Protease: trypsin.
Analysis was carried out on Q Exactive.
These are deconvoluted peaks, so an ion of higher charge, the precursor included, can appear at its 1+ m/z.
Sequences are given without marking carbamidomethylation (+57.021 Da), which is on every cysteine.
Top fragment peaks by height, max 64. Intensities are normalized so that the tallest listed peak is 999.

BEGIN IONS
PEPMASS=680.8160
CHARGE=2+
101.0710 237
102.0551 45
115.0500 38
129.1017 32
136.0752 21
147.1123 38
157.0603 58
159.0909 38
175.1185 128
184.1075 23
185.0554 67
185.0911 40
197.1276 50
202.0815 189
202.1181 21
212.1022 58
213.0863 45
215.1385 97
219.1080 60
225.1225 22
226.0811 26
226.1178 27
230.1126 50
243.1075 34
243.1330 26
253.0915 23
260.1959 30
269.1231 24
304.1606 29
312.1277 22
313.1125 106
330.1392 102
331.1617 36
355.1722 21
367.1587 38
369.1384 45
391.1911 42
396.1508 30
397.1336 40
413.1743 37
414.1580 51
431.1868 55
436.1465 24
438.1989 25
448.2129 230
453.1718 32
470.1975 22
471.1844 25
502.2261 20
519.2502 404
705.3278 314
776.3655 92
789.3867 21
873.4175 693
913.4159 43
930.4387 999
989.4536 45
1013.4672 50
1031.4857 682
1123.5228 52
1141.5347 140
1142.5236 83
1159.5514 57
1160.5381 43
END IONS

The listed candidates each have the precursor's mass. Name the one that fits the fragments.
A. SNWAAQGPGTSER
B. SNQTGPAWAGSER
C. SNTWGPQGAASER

B. Counting the matched b and y ions gives 5 for A, 15 for B and 5 for C.

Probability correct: 99%
Fragment annotation:
immonium Q: 101.0710
immonium E: 102.0551
immonium W: 159.0909
y1: 175.1185
b2-17: 185.0554
b2: 202.0815
int QT-28: 202.1181
int QT-18: 212.1022
int GPA: 226.1178
int QT: 230.1126
int NQ: 243.1075
y2: 304.1606
b3-18: 312.1277
b3-17: 313.1125
b3: 330.1392
int PAW: 355.1722
y3: 391.1911
b4-18: 413.1743
b4-17: 414.1580
b4: 431.1868
y4: 448.2129
b5-18: 470.1975
b5-17: 471.1844
y5-17: 502.2261
y5: 519.2502
y6: 705.3278
y7: 776.3655
y8: 873.4175
b9: 913.4159
y9: 930.4387
y10-18: 1013.4672
y10: 1031.4857
y11-18: 1141.5347
y11-17: 1142.5236
y11: 1159.5514